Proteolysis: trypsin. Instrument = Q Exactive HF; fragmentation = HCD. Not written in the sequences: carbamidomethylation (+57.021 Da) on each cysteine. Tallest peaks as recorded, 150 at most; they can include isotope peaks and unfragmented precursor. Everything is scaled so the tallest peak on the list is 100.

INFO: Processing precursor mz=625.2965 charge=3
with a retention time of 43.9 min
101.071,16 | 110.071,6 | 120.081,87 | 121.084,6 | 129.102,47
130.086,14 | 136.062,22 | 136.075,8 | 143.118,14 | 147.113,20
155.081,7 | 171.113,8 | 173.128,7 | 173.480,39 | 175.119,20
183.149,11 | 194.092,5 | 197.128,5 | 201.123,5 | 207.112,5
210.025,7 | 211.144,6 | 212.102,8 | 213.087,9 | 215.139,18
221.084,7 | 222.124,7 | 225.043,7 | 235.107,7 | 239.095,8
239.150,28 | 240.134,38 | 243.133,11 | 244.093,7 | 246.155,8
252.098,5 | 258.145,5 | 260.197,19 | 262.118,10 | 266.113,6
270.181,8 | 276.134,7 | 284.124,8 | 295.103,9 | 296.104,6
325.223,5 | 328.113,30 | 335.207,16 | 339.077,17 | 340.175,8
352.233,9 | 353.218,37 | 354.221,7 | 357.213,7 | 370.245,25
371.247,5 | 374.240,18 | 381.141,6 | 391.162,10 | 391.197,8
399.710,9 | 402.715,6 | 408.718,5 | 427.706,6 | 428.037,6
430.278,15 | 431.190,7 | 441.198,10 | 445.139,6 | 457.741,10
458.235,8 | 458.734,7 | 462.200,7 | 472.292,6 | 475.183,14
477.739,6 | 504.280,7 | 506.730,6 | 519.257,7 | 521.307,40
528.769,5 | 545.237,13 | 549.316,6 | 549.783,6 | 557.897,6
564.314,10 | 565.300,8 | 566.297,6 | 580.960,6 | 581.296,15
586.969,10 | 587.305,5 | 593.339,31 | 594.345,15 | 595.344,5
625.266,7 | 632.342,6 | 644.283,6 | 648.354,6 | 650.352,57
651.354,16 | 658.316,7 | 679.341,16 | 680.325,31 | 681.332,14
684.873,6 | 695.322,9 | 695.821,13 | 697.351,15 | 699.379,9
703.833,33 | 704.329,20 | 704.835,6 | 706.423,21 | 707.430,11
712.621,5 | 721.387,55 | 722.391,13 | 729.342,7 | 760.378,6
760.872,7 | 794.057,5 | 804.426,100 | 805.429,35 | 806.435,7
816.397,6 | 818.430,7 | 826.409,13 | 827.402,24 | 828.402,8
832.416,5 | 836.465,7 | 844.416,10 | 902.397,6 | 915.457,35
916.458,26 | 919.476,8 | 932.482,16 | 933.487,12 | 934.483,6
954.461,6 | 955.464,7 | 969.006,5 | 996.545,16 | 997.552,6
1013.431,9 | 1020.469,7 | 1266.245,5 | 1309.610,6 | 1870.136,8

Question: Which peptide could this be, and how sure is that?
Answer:
- QKLPDDFQT(+79.97)AEFNLK, probability 0.99

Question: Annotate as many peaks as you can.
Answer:
m/z 101.071: a1
m/z 120.081: b2-18^2
m/z 129.102: y1-18
m/z 130.086: y1-17
m/z 147.113: y1
m/z 183.149: int. LP-28
m/z 211.144: int. LP
m/z 213.087: int. PD
m/z 239.150: b2-18
m/z 240.134: b2-17
m/z 260.197: y2
m/z 262.118: int. FN
m/z 276.134: int. FQ
m/z 328.113: int. PDD
m/z 340.175: b6-18^2
m/z 352.233: b3-18
m/z 353.218: b3-17
m/z 354.221: b3-17 M+1
m/z 357.213: y3-17
m/z 370.245: b3
m/z 371.247: b3 M+1
m/z 374.240: y3
m/z 391.162: int. DFQ
m/z 402.715: y7-98^2
m/z 441.198: int. LPDD
m/z 462.200: int. AEFN
m/z 475.183: int. PDDF
m/z 477.739: b8-18^2
m/z 504.280: y4-17
m/z 506.730: y8-18^2
m/z 521.307: y4
m/z 564.314: b5-18
m/z 565.300: b5-17
m/z 566.297: b5-17 M+1
m/z 632.342: y5-18
m/z 650.352: y5
m/z 651.354: y5 M+1
m/z 679.341: b6-18
m/z 680.325: b6-17
m/z 681.332: b6-17 M+1
m/z 697.351: b6
m/z 703.833: y12-98^2
m/z 704.329: y12-98^2 M+1
m/z 704.835: y12-98^2 M+2
m/z 721.387: y6
m/z 722.391: y6 M+1
m/z 760.378: y13-98^2
m/z 760.872: y13-98^2 M+1
m/z 804.426: y7-98
m/z 805.429: y7-98 M+1
m/z 806.435: y7-98 M+2
m/z 826.409: b7-18
m/z 844.416: b7
m/z 902.397: y7
m/z 932.482: y8-98
m/z 933.487: y8-98 M+1
m/z 934.483: y8-98 M+2
m/z 954.461: b8-18
m/z 955.464: b8-18 M+1
m/z 1013.431: y8-17
m/z 1309.610: y11-98